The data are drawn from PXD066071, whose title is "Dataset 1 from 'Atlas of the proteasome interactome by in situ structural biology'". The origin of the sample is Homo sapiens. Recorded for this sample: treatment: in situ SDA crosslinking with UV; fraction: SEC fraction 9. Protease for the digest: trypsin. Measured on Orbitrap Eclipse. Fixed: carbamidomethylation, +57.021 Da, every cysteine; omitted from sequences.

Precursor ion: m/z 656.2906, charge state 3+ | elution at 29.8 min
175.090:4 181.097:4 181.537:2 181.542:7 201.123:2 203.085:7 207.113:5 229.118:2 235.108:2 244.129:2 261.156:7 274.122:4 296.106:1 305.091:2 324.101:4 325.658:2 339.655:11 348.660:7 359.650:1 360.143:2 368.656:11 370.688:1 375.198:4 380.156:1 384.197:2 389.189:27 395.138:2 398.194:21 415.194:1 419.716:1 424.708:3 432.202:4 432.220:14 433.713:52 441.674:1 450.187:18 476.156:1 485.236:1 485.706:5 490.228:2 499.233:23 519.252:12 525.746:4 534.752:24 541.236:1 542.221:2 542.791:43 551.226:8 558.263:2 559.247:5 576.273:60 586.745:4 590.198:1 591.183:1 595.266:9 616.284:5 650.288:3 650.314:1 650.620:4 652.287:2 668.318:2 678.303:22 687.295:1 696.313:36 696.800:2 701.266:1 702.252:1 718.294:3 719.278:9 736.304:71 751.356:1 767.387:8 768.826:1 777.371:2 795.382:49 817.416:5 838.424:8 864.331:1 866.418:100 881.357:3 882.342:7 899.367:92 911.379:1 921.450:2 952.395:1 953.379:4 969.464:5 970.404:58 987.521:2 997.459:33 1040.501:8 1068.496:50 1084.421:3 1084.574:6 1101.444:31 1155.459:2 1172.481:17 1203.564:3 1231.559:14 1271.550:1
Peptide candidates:
1) RSGMYTVAMAYCGSGNNK (99%)
PTMs: only the fixed ones
Chemical formula: C80H127N25O27S3
Calculated mass: 1965.8495 Da
Precursor mass error: +0.2 ppm
Backbone bonds with an ion: 13 of 17
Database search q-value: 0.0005
Protein: 26S proteasome non-ATPase regulatory subunit 1 (PSMD1, Q99460)
Location: 580-597
Matched peaks: 175.090 = internal AM-CO, 201.123 = internal TV, 203.085 = internal AM, 207.113 = internal AY-CO, 235.108 = internal AY, 244.129 = y2-NH3, 261.156 = y2, 274.122 = internal AMA, 296.106 = internal YC-CO, 305.091 = internal CGS, 324.101 = internal YC, 339.655 = b6-H2O 2+, 348.660 = b6 2+, 359.650 = y7-H2O 2+, 360.143 = y7-NH3 2+, 368.656 = y7 2+, 375.198 = y3, 389.189 = b7-H2O 2+, 395.138 = internal AYC, 398.194 = b7 2+, 415.194 = y4-NH3, 424.708 = b8-H2O 2+, 432.202 = b4, 432.220 = y4, 433.713 = b8 2+, 441.674 = y8-NH3 2+, 450.187 = y8 2+, 485.706 = y9 2+, 490.228 = b9-H2O 2+, 499.233 = b9 2+, 519.252 = y5, 525.746 = b10-H2O 2+, 534.752 = b10 2+, 542.221 = y10-H2O 2+, 551.226 = y10 2+, 558.263 = y6-H2O, 559.247 = y6-NH3, 576.273 = y6, 586.745 = y11 2+, 595.266 = b5, 616.284 = b11 2+, 650.288 = precursor-H2O 3+, 650.620 = precursor-NH3 3+, 668.318 = a6, 678.303 = b6-H2O, 687.295 = b12-H2O 2+, 696.313 = b6, 718.294 = y7-H2O, 719.278 = y7-NH3, 736.304 = y7, 767.387 = a7, 777.371 = b7-H2O, 795.382 = b7, 838.424 = a8, 866.418 = b8, 881.357 = y8-H2O, 882.342 = y8-NH3, 899.367 = y8, 952.395 = y9-H2O, 953.379 = y9-NH3, 969.464 = a9, 970.404 = y9, 997.459 = b9, 1040.501 = a10, 1068.496 = b10, 1084.421 = y10-NH3, 1101.444 = y10, 1155.459 = y11-NH3, 1172.481 = y11, 1203.564 = a11, 1231.559 = b11, 1271.550 = y12